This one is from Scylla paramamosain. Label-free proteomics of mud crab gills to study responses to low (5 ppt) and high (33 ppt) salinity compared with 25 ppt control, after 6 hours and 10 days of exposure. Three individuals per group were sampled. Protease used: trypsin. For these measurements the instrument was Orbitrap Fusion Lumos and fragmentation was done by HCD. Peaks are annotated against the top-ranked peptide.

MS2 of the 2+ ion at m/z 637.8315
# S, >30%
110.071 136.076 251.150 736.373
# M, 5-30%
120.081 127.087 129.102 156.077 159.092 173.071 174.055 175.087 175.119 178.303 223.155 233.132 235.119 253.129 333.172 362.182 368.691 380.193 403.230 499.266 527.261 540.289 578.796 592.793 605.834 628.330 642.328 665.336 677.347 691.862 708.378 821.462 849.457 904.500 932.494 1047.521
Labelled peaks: {"110.071": "Imm-H", "120.081": "Imm-F", "333.172": "b5^2", "362.182": "int HLE-H2O", "368.691": "b6^2", "380.193": "int HLE", "605.834": "prec-CH4SO^2", "665.336": "b5", "708.378": "a6", "736.373": "b6", "821.462": "a7", "849.457": "b7", "932.494": "b8-CH4SO"}
Hits: {"RHLEEAIM[+15.9949]LF": "less likely, 25%", "none of these": "more likely than not, 75%"}
Measured neutral mass: 1273.648 Da